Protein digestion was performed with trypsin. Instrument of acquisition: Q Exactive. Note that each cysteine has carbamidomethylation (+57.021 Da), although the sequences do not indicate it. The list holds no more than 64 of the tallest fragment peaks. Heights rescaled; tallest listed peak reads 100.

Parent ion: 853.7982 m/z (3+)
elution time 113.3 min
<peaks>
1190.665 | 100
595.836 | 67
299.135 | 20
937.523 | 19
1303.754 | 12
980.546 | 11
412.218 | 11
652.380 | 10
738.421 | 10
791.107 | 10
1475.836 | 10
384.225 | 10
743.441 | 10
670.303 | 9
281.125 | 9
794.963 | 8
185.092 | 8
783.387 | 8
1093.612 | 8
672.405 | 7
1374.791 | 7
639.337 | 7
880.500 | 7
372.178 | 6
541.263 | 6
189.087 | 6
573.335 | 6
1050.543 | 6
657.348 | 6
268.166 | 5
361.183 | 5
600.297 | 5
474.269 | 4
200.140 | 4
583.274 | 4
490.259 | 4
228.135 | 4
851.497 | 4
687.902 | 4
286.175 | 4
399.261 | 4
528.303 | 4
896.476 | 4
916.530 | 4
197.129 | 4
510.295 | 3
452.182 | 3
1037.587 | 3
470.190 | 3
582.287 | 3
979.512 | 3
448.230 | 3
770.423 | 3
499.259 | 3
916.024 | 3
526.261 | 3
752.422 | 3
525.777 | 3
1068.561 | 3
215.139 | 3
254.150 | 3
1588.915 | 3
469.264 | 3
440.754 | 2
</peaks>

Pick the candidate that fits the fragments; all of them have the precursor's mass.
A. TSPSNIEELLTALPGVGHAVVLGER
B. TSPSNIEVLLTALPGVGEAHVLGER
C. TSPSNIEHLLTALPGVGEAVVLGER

Choice A, TSPSNIEELLTALPGVGHAVVLGER. In terms of matched b and y ions, the counts are 25 for A, 7 for B and 9 for C.

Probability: 99%
What each peak is: y3 +GER at 361.183 | y4 +L at 474.269 | y5 +V at 573.335 | y6 +V at 672.405 | y7 +A at 743.441 | y8 +H at 880.500 | y8++ at 440.754 | y9 +G at 937.523 | y9++ at 469.264 | y11 +GV at 1093.612 | y12 +P at 1190.665 | y12++ at 595.836 | y13 +L at 1303.754 | y13++ at 652.380 | y14 +A at 1374.791 | y14++ at 687.902 | y15 +T at 1475.836 | y15++ at 738.421 | y16 +L at 1588.915 | y16++ at 794.963 | y17++ +L at 851.497 | y18++ +E at 916.024 | y19++ +E at 980.546 | y23+++ at 791.107 | b2 +TS at 189.087 | b6 at 600.297 | b5-NH3 at 470.190 | b6-H2O at 582.287 | b6-NH3 at 583.274 | internal SP at 185.092 | internal LT-H2O at 197.129 | internal NI-CO at 200.140 | internal LT at 215.139 | internal NI at 228.135 | internal PGV at 254.150 | internal LPG at 268.166 | internal PSN-H2O at 281.125 | internal LTA at 286.175 | internal PSN at 299.135 | internal IEE at 372.178 | internal LLTA at 399.261 | internal PSNI at 412.218 | internal PGVGH at 448.230 | internal PSNIE at 541.263 | internal PSNIEE at 670.303 | y18++ M+1 at 916.530